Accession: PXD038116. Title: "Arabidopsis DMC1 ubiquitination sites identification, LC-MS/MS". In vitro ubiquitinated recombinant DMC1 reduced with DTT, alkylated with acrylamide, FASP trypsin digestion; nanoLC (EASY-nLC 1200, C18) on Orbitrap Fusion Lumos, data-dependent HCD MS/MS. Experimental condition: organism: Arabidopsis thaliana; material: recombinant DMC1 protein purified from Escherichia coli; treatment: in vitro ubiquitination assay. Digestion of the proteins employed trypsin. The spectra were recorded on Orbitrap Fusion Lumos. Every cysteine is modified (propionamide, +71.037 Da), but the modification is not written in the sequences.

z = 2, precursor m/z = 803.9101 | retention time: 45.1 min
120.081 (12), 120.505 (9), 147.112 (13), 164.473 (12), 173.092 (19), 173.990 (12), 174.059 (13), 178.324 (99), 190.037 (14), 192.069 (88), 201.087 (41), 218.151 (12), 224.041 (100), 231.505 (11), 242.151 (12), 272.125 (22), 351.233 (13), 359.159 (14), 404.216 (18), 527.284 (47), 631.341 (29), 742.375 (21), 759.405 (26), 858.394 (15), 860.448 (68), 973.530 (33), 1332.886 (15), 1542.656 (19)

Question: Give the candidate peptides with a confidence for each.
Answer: AEASFQITQGGIADAK (99%)

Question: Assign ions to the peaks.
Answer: 120.081 imm(F); 147.112 y1; 173.092 a2; 201.087 b2; 218.151 y2; 242.151 int QI; 272.125 b3; 359.159 b4; 404.216 y4; 631.341 y7; 742.375 y8-NH3; 759.405 y8; 860.448 y9; 973.530 y10

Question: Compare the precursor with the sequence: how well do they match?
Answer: Compared with the calculated m/z (803.9072), the error amounts to +3.6 ppm.